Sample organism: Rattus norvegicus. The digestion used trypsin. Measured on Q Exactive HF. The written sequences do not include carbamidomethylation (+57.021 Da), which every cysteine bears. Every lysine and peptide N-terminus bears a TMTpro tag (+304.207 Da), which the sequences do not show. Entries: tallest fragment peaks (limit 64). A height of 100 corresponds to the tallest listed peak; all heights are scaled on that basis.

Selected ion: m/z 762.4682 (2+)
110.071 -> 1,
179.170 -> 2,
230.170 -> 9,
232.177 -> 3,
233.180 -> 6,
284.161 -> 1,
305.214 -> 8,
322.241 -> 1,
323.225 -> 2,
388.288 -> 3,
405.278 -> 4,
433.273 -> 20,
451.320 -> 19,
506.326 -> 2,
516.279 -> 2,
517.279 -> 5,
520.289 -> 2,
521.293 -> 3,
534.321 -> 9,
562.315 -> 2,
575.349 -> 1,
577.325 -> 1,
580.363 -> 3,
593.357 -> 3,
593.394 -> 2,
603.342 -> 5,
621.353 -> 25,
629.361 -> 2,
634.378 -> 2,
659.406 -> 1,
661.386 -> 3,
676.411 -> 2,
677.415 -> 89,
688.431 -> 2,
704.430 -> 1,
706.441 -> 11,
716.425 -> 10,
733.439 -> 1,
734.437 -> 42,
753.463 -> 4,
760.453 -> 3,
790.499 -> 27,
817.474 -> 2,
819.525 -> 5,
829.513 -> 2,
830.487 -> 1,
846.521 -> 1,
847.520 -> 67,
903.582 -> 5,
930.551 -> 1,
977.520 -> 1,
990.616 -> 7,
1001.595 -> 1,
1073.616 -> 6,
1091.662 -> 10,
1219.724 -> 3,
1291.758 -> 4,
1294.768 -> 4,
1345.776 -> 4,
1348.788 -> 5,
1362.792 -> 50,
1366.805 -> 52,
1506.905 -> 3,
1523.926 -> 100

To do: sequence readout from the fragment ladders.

A neutral mass of 1522.922 Da follows from the precursor at m/z 762.4682 with charge 2+.

In the y series, reading runs from the C-terminus and begins at water plus a proton (19.018):
y1 451.320: +432.302 = K(+304.21)
y2 580.363: +129.043 = E
y3 677.415: +97.052 = P
y4 790.499: +113.084 = L/I
y5 903.582: +113.083 = L/I
y6 990.616: +87.034 = S
y7 1091.662: +101.046 = T
Last y -> MH+ (whole peptide): 432.27 = Q with the terminal +304.21

b ions, from the N-terminus, starting at a proton (1.007):
b1 433.273: +432.266 = Q with the terminal +304.21
b2 534.321: +101.048 = T
b3 621.353: +87.032 = S
b4 734.437: +113.084 = L/I
b5 847.520: +113.083 = L/I
b7 1073.616: +226.096 = tentatively E + P, order unknown
Remainder from the last b ion to MH+ minus water: 432.30 = K(+304.21)

The match is the peptide QTSILPEK. Its calculated mass is 1522.922 Da. Telling L from I takes more than these masses.

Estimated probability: 99%
Peak labels:
305.214  tag ion
405.278  a1
433.273  b1
451.320  y1
506.326  a2
534.321  b2
580.363  y2
593.357  a3
603.342  b3-H2O
621.353  b3
659.406  y3-H2O
677.415  y3
706.441  a4
716.425  b4-H2O
734.437  b4
753.463  prec-H2O++
790.499  y4
819.525  a5
829.513  b5-H2O
830.487  b5-NH3
847.520  b5
903.582  y5
990.616  y6
1073.616  b7
1091.662  y7
1523.926  prec